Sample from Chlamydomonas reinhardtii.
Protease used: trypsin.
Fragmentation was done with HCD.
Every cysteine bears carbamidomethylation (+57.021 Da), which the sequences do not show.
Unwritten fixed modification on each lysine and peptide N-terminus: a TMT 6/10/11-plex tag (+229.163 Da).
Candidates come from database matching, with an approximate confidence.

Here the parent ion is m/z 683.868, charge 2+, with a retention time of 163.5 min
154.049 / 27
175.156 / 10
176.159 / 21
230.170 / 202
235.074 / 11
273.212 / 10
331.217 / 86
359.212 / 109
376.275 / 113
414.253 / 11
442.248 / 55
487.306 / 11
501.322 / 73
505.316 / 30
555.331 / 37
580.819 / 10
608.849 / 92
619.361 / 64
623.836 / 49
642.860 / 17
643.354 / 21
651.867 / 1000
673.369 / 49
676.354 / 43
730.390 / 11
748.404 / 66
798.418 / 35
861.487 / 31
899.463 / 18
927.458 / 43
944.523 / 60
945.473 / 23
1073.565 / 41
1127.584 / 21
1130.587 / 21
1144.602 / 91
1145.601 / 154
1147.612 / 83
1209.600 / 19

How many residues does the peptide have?
7 residues long.

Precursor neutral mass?
A neutral mass of 1365.721 Da follows from (m/z − 1.00728) × 2.

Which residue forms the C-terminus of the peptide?
Lysine, written K.

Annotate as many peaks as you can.
230.170 (cleaved tag), 331.217 (a1), 359.212 (b1), 376.275 (y1), 442.248 (b2-CH4SO), 487.306 (y2-H2O), 505.316 (y2), 555.331 (b3-CH4SO), 619.361 (y3), 651.867 (prec-CH4SO 2+), 730.390 (y4-H2O), 748.404 (y4), 798.418 (b5-CH4SO), 861.487 (y5), 927.458 (b6-CH4SO), 944.523 (y6-CH4SO)

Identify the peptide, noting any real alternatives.
EM(+15.99)IENEK
Confidence: 0.99
Other candidates: -

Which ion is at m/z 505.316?
The peak at m/z 505.316 is assigned to y2, which represents the last 2 residues (EK), charge 1+.